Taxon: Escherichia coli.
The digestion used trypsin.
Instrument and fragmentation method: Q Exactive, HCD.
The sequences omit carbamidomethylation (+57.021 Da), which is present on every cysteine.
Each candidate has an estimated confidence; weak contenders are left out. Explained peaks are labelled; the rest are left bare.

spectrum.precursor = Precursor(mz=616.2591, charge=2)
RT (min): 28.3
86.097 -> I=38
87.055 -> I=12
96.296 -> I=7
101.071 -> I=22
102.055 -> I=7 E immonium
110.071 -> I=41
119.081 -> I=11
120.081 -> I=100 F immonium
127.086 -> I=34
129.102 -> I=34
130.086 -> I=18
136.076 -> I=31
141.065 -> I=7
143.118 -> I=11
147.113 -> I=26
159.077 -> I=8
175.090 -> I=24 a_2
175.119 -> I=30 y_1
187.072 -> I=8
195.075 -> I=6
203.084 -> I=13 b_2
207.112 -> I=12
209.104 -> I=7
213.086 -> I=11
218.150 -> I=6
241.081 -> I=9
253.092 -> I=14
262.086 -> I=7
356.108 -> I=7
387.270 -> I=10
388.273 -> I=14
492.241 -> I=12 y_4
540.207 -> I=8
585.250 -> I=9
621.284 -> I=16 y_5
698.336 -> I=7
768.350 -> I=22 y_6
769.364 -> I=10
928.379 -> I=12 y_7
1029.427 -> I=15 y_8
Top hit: AMTCFETTDR
Estimated probability: 0.99
PTMs: only the fixed ones | Elemental formula: C49H78N14O19S2 | Monoisotopic mass: 1230.5009 Da | Mass error: +2.2 ppm | Cleavages seen: 6 of 9 | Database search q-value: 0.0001 | Species: Escherichia coli | Measured neutral mass: 1230.504 Da | Residues whose order the peaks leave open: A1-M2, T7-D9